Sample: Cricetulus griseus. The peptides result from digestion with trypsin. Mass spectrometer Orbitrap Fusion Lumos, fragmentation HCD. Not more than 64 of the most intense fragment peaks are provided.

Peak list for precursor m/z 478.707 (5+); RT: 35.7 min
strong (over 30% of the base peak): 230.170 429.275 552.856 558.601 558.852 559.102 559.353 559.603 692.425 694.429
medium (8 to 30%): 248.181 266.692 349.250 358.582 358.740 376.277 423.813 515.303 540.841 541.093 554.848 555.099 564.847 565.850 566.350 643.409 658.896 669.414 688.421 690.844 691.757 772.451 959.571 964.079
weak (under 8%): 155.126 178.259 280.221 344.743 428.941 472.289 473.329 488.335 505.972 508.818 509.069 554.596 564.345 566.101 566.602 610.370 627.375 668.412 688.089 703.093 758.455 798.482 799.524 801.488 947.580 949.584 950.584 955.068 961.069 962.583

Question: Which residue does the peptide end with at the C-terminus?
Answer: Lysine (K).

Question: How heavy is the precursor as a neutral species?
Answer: With 1.00728 as the proton mass, (m/z − 1.00728) × 5 = 2388.499 Da.

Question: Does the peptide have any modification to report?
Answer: Yes. To be listed: a TMT 6/10/11-plex tag on the N-terminus, a TMT 6/10/11-plex tag on K1, a TMT 6/10/11-plex tag on K3, a TMT 6/10/11-plex tag on K9 and a TMT 6/10/11-plex tag on K10.

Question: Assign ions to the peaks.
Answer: 376.277 -> y1, 423.813 -> y3++, 488.335 -> y4++, 552.856 -> y5++, 610.370 -> y6++, 658.896 -> y7++, 358.740 -> b2++, 358.582 -> b3+++, 643.409 -> b5++, 429.275 -> b5+++, 472.289 -> b6+++, 772.451 -> b7++, 515.303 -> b7+++, 230.170 -> intact tag

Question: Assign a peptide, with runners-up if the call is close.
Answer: (+229.16)-K(+229.16)EK(+229.16)PDEEIK(+229.16)K(+229.16)
Conf.: high

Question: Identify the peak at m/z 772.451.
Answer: The ion at m/z 772.451 is b7++, corresponding to the first 7 residues (KEKPDEE), charge 2+.